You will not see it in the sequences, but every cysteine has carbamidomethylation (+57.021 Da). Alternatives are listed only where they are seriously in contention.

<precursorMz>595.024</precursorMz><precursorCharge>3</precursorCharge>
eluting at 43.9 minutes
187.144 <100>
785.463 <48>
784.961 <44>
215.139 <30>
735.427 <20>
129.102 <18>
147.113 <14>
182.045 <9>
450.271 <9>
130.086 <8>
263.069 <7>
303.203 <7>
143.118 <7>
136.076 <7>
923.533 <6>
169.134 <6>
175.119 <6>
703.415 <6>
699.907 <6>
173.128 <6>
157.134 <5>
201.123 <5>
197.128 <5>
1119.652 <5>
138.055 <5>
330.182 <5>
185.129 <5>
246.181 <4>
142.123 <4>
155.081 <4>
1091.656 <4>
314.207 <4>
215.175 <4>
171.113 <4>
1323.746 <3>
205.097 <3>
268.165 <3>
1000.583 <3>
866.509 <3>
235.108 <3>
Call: AIVTLREPSLGPVFGVK
Estimated probability: 99%
Mods: none
Intensity explained: 20%
From protein: Formate--tetrahydrofolate ligase (fhs, B5Y9A5)
Organism: Coprothermobacter proteolyticus
Precursor neutral mass: 1782.050 Da
Order not fixed by the main ion series: A1-I2, V3-T4, L5-E7, P8-L10, G11-V13
Ion assignments:
  129.10 y1-H2O
  130.09 y1-NH3
  147.11 y1
  157.13 a2
  185.13 b2
  246.18 y2
  303.20 y3
  450.27 y4
  699.91 y13^2
  703.42 y7
  1000.58 y10
  1119.65 b11-H2O

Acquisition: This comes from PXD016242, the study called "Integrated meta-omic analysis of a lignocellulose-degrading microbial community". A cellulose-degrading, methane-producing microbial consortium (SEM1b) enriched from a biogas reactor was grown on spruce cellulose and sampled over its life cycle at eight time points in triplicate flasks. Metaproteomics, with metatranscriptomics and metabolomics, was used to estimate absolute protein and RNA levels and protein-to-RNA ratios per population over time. The sample: organism: SEM1b microbial consortium (Ruminiclostridium thermocellum, Coprothermobacter proteolyticus, Methanothermobacter thermautotrophicus and others); material: cells from culture; medium: spruce cellulose medium; time: 23 h. Enzyme: trypsin. Mass spectrometer: Q Exactive. Fragmentation method: HCD.